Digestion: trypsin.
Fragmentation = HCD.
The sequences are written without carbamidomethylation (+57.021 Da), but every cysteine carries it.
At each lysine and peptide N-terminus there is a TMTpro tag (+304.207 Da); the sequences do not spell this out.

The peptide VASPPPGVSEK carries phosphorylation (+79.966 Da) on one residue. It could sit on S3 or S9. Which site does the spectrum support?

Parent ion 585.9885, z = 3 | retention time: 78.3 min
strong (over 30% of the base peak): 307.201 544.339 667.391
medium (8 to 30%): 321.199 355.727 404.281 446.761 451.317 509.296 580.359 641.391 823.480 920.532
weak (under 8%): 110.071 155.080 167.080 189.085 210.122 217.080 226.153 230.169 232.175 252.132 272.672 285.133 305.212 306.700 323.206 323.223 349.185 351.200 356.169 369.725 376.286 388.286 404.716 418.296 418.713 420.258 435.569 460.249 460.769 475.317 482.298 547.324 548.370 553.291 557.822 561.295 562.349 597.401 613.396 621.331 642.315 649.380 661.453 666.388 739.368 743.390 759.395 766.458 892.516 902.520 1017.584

Ion evidence (y7 2+ at 509.296, y3 at 667.391 and y6 at 920.532) fits S3, not S9. VAS[Phospho]PPPGVSEK, modified at S3.

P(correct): 0.99
Assigned peaks:
- 451.317: y1 +K
- 580.359: y2 +E
- 667.391: y3 +S
- 766.458: y4 +V
- 823.480: y5 +G
- 920.532: y6 +P
- 460.769: y6 2+
- 1017.584: y7 +P
- 509.296: y7 2+
- 557.822: y8 2+ +P
- 404.281: b1 +V
- 475.317: b2 +A
- 642.315: b3 +S[Phospho]
- 739.368: b4 +P
- 562.349: y2-H2O
- 649.380: y3-H2O
- 902.520: y6-H2O
- 544.339: b3-H3PO4
- 641.391: b4-H3PO4
- 892.516: b7-H3PO4
- 376.286: a1
- 155.080: internal PG
- 189.085: internal SE-CO
- 217.080: internal SE
- 252.132: internal PPG
- 349.185: internal PPPG
- 351.200: internal PPGV
- 305.212: whole tag